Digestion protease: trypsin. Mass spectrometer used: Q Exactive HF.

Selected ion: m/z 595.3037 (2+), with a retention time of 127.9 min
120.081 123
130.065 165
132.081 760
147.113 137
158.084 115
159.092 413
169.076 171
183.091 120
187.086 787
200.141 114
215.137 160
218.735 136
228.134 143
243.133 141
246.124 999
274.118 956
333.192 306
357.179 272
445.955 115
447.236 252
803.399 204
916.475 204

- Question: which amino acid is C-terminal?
  Lysine, K.

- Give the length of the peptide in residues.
  Its length is 9 residues.

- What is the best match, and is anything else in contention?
  SWLENLNWK
Confidence: confident, 99%

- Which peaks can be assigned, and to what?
  147.113,y(1)
333.192,y(2)
447.236,y(3)
803.399,y(6)
916.475,y(7)
274.118,b(2)
246.124,a(2)
200.141,NL-CO internal
215.137,LE-CO internal
228.134,NL internal
243.133,LE internal
357.179,LEN internal
159.092,imm W

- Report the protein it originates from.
  O antigen biosynthesis protein (PMI3193, B4F149, Proteus mirabilis), residues 126 to 134.